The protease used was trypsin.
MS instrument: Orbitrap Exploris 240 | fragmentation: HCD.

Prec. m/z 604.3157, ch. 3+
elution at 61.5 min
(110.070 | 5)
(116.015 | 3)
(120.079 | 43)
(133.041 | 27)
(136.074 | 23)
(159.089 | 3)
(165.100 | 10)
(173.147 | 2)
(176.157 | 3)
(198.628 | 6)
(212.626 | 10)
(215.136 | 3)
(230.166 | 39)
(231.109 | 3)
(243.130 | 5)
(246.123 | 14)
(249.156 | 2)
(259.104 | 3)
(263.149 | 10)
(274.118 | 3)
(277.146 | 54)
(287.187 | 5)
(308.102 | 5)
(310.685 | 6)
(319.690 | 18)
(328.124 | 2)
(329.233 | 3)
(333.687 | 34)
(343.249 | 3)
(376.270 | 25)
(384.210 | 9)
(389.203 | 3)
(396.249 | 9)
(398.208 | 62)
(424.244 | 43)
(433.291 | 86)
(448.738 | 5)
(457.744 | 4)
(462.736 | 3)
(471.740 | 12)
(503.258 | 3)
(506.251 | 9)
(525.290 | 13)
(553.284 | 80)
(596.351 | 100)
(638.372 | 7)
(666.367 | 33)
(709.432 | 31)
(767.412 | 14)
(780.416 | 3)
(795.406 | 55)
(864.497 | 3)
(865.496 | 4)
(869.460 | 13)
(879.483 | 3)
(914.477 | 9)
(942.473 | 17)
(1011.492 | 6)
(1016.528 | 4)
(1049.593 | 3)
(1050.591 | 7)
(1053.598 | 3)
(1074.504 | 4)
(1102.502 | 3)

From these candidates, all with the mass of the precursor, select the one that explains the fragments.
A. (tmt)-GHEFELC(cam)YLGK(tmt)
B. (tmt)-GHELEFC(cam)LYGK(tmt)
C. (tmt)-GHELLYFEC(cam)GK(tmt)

Select B ((tmt)-GHELEFC(cam)LYGK(tmt)).

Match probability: 0.99
Ions assigned: y3 = 596.351 | y2 = 433.291 | b3 = 553.284 | b5^2+ = 398.208 | b5 = 795.406 | b3^2+ = 277.146 | b2 = 424.244 | F immonium = 120.079 | intact tag = 230.166 | b4^2+ = 333.687 | b4 = 666.367 | y4 = 709.432 | C(cam) immonium = 133.041 | y1 = 376.270 | Y immonium = 136.074 | b6 = 942.473 | a5 = 767.412 | internal-C(cam)L-CO = 246.123 | y5 = 869.460 | a3 = 525.290 | b6^2+ = 471.740 | b2^2+ = 212.626 | a2 = 396.249 | a6 = 914.477 | a4 = 638.372 | internal-FC(cam) = 308.102 | internal-EL = 243.130 | b1 = 287.187 | H immonium = 110.070 | a7 = 1074.504 | y6 = 1016.528 | internal-C(cam)L = 274.118 | b5-H2O^2+ = 389.203 | b7 = 1102.502 | internal-EL-CO = 215.136 | b6-H2O^2+ = 462.736